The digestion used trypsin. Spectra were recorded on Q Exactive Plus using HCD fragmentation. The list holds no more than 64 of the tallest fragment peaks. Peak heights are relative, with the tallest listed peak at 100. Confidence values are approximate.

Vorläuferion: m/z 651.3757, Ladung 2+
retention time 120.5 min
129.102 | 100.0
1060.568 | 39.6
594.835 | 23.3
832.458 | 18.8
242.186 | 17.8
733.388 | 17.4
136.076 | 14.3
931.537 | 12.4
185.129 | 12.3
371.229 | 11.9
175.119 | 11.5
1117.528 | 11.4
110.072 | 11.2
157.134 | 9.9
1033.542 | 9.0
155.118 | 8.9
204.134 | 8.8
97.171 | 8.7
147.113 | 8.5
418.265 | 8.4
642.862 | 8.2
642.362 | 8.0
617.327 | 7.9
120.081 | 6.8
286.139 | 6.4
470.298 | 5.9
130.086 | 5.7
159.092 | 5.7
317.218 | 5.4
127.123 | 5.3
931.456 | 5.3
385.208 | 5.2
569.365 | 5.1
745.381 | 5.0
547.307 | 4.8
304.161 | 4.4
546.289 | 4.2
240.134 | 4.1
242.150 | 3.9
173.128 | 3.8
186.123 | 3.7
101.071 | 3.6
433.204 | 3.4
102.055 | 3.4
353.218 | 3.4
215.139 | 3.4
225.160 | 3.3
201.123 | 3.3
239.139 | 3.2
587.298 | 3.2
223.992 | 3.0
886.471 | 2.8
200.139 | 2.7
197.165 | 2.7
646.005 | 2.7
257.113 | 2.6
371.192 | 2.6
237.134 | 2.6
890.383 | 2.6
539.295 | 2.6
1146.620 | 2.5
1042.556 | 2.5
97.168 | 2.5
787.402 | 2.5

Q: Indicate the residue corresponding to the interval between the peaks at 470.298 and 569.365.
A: The residue mass of valine (V) is 99.068, which matches the gap of 99.067.

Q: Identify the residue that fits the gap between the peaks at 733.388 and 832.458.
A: gap=99.070; residue=valine (V); residue mass=99.068

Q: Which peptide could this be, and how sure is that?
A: LKEVVWETLGK - secure, 99%

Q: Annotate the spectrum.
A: 102.055 (imm(E)); 129.102 (y1-H2O); 130.086 (y1-NH3); 147.113 (y1); 159.092 (imm(W)); 186.123 (y2-H2O); 204.134 (y2); 215.139 (int TL); 225.160 (b2-NH3); 242.186 (b2); 317.218 (y3); 353.218 (b3-H2O); 371.229 (b3); 418.265 (y4); 470.298 (b4); 547.307 (y5); 569.365 (b5); 594.835 (y10(2+)); 642.862 (precursor-NH3(2+)); 733.388 (y6); 832.458 (y7); 1042.556 (y9-H2O); 1060.568 (y9)

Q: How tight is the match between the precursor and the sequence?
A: The m/z calculates to 651.3768, so the error is -1.7 ppm.

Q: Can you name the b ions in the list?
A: b2, b3, b4 and b5.

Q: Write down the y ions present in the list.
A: y1, y2, y3, y4, y5, y6, y7, y9 and y10.